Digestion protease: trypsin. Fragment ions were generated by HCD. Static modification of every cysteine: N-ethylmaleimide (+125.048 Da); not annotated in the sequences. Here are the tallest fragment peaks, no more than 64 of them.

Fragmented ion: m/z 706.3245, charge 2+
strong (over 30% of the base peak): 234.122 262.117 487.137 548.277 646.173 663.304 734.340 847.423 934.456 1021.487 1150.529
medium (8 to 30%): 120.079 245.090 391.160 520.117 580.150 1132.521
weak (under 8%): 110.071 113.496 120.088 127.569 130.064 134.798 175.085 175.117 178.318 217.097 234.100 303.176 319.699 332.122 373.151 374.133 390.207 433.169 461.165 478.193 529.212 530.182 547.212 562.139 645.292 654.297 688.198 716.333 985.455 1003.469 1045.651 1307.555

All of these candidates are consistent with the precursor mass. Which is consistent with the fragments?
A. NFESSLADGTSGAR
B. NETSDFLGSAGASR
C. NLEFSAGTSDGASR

Answer A: NFESSLADGTSGAR.

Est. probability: 99%
Labelled peaks:
| m/z | ion |
|---|---|
| 175.117 | y1 |
| 303.176 | y3 |
| 390.207 | y4 |
| 548.277 | y6 |
| 663.304 | y7 |
| 734.340 | y8 |
| 847.423 | y9 |
| 934.456 | y10 |
| 1021.487 | y11 |
| 1150.529 | y12 |
| 262.117 | b2 |
| 391.160 | b3 |
| 478.193 | b4 |
| 645.292 | y7-H2O |
| 716.333 | y8-H2O |
| 1003.469 | y11-H2O |
| 1132.521 | y12-H2O |
| 245.090 | b2-NH3 |
| 373.151 | b3-H2O |
| 374.133 | b3-NH3 |
| 461.165 | b4-NH3 |
| 547.212 | b5-H2O |
| 234.122 | a2 |
| 120.079 | imm(F) |